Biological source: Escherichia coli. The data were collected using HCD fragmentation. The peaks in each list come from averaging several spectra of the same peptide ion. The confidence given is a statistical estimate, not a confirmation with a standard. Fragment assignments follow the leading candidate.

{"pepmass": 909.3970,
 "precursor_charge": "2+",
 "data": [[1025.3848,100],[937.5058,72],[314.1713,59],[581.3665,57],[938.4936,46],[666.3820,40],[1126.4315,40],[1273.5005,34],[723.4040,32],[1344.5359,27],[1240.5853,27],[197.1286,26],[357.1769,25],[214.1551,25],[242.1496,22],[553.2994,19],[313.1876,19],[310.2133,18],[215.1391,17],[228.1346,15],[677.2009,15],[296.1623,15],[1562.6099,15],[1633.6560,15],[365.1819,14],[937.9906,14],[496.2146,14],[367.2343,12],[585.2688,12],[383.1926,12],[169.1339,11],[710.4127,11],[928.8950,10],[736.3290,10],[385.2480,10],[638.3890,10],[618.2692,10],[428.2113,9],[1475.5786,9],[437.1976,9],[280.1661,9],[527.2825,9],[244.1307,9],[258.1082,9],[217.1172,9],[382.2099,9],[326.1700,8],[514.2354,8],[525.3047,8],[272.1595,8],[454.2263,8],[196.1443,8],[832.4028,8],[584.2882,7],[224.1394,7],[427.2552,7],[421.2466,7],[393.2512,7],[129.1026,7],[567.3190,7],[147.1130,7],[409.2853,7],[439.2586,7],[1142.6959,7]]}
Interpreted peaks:
* 147.1130 = y1
* 736.3290 = y7
* 242.1496 = b2
* 313.1876 = b3
* 129.1026 = y1-H2O
* 224.1394 = b2-H2O
* 296.1623 = b3-NH3
* 382.2099 = b4-H2O
* 383.1926 = b4-NH3
* 514.2354 = b5-NH3
* 584.2882 = b6-H2O
* 585.2688 = b6-NH3
* 832.4028 = b8-H2O
* 214.1551 = a2
Potential peptides:
* QLASMAFTPC[Dioxidation]GSQDMAK - 0.55
* QLASMAFTPCGSQDM[Dioxidation]AK - 0.35
These differ only in where the modification sits.
Species: Escherichia coli